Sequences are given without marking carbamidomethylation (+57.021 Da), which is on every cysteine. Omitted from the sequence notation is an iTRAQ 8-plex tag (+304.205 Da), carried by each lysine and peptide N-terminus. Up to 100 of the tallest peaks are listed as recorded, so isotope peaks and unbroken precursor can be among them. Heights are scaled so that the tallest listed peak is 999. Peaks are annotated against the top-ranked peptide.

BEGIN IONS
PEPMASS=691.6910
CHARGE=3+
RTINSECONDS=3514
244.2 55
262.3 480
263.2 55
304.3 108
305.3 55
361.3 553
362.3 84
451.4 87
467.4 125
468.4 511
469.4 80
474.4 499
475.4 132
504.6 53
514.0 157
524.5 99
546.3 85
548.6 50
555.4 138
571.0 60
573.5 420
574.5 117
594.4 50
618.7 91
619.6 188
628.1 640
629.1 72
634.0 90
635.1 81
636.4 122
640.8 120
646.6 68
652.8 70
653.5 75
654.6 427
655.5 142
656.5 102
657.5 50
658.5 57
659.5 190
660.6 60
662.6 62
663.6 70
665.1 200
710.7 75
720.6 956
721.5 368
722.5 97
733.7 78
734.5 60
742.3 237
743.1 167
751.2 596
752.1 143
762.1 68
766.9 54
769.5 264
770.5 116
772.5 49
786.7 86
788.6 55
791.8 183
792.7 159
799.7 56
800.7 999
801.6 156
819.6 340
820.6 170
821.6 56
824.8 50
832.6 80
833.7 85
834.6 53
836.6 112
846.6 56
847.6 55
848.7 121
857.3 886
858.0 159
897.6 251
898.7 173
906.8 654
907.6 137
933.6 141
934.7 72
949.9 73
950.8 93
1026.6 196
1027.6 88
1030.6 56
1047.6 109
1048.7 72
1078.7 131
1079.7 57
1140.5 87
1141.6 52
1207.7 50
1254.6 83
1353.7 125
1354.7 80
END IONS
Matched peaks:
mz,ion
262.3,y(2) +SR
361.3,y(3) +V
474.4,y(4) +L
573.5,y(5) +V
720.6,y(6) +M[Oxidation]
819.6,y(7) +V
933.6,y(8) +N
467.4,y(8)++
1047.6,y(9) +N
524.5,y(9)++
710.7,y(12)++ +DQE
468.4,b(1) +Y
555.4,b(2) +S
654.6,b(3) +V
769.5,b(4) +D
1026.6,b(6) +QE
1140.5,b(7) +N
571.0,b(7)++
1254.6,b(8) +N
628.1,b(8)++
1353.7,b(9) +V
751.2,b(10)++ +M[Oxidation]
800.7,b(11)++ +V
857.3,b(12)++ +L
906.8,b(13)++ +V
244.2,y(2)-H2O
1030.6,y(9)-NH3
636.4,b(3)-H2O
897.6,b(5) or b(13)-H2O++
362.3,y(3) iso1
469.4,b(1) iso1
475.4,y(4) iso1
574.5,y(5) iso1
655.5,b(3) iso1
721.5,y(6) iso1
770.5,b(4) iso1
820.6,y(7) iso1
934.7,y(8) iso1
1027.6,b(6) iso1
1048.7,y(9) iso1
1141.6,b(7) iso1
1354.7,b(9) iso1
Peptide: YSVDQENNVM[Oxidation]VLVSR - 99%
Modifications: oxidation on M10
Monoisotopic mass: 2072.0515 Da
Mass error: -0.2 ppm
Intensity explained: 68%
Bonds covered: 12 of 14
Order not fixed by the main ion series: Q5-E6, S14-R15

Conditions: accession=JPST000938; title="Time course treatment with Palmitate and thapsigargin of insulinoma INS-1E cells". The material is from Rattus rattus. The sample: material: INS-1E insulinoma cells; strain: INS-1E. Cleavage enzyme: trypsin. Spectra were recorded on LTQ Orbitrap Velos using CID fragmentation. Fragments were measured at unit resolution, so match them within 0.5 m/z.